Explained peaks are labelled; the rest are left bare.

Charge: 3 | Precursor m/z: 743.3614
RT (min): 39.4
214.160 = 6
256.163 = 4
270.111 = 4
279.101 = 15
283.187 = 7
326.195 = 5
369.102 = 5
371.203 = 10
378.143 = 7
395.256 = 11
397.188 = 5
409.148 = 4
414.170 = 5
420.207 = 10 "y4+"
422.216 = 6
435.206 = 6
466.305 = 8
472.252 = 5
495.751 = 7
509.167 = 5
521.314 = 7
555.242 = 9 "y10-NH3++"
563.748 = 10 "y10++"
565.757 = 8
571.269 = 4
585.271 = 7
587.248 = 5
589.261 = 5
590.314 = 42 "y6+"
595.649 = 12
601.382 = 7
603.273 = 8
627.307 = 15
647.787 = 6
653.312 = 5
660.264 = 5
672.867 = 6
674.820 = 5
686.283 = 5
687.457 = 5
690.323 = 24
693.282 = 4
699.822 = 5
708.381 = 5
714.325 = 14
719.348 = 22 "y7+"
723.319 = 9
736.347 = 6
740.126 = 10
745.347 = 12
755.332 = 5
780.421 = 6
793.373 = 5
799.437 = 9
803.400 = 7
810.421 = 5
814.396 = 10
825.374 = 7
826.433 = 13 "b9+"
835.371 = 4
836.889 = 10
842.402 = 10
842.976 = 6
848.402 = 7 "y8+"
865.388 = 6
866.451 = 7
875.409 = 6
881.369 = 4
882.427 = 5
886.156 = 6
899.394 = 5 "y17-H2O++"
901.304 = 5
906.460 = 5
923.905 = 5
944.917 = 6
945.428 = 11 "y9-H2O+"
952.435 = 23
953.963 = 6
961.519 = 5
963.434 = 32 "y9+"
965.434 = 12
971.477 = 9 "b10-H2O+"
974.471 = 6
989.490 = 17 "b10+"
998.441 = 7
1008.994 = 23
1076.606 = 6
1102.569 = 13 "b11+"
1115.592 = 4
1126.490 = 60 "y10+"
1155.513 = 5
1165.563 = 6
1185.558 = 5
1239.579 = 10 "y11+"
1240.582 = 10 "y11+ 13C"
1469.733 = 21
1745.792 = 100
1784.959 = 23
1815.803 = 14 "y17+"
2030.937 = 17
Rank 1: VVTLSGPDGYIYDEEGISGEK
Assignment confidence: 45%
Other contenders: VVTISGPDGYIYDEEGISGEK (confidence 45%)
These differ only by I and L, which have the same mass.
Neutral mass: 2227.062 Da

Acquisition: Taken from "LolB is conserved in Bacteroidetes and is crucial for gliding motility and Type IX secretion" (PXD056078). Organism of origin: Flavobacterium johnsoniae. The enzyme used for digestion was trypsin. Instrument: timsTOF Pro.